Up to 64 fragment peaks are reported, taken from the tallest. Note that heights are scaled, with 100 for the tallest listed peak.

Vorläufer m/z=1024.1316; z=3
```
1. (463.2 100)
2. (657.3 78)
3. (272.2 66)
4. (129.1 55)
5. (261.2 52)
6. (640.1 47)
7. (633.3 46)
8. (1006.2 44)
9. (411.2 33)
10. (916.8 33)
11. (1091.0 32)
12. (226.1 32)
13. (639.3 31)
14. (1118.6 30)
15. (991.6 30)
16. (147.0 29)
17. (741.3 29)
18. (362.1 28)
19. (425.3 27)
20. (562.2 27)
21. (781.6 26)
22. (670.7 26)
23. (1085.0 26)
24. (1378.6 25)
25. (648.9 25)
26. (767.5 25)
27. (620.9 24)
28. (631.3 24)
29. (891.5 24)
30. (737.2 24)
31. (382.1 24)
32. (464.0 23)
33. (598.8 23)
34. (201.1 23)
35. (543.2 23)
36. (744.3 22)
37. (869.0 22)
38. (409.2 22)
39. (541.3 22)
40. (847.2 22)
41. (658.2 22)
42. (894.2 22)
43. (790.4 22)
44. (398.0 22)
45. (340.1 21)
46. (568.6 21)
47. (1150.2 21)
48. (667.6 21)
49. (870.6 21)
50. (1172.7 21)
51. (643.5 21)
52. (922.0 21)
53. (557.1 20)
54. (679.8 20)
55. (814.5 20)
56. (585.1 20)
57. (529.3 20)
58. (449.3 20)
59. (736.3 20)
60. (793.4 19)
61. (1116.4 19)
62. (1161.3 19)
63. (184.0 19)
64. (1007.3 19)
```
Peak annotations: 147.0 (y1), 261.2 (y3), 362.1 (y4), 463.2 (y5), 562.2 (y6), 633.3 (y7), 891.5 (y9), 1006.2 (y10), 1378.6 (y13), 790.4 (b15²⁺), 847.2 (b16²⁺), 1091.0 (b20²⁺), 129.1 (y1-H2O), 744.3 (y8-H2O), 1116.4 (y11-H2O), 226.1 (b2-H2O), 557.1 (b5-NH3), 657.3 (b6-H3PO4), 737.2 (b6-H2O), 598.8 (b12-H3PO4²⁺), 741.3 (b15-H3PO4²⁺), 991.6 (p-H3PO4³⁺), 464.0 (y5+i), 658.2 (b6-H3PO4+i), 1007.3 (y10+i)
Shortlist:
1. KDSENT(ph)PVKGGTVADLDEQDEEAVTTGGK - 0.70
2. KDS(ph)ENTPVKGGTVADLDEQDEEAVTTGGK - 0.20
3. KDSENTPVKGGT(ph)VADLDEQDEEAVTTGGK - 0.10
The site of the modification is ambiguous.
Source protein: SWI/SNF complex subunit SMARCC1 (Smarcc1, P97496)
Protein positions: 392-420
Protein's organism: Mus musculus
Precursor neutral mass: 3069.373 Da

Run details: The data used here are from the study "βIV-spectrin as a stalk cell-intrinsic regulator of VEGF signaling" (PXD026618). Source species: Mus musculus. Experimental condition: material: endothelial cells. Acquisition instrument: Orbitrap Fusion Lumos. MS2 resolution: low (0.5 m/z tolerance).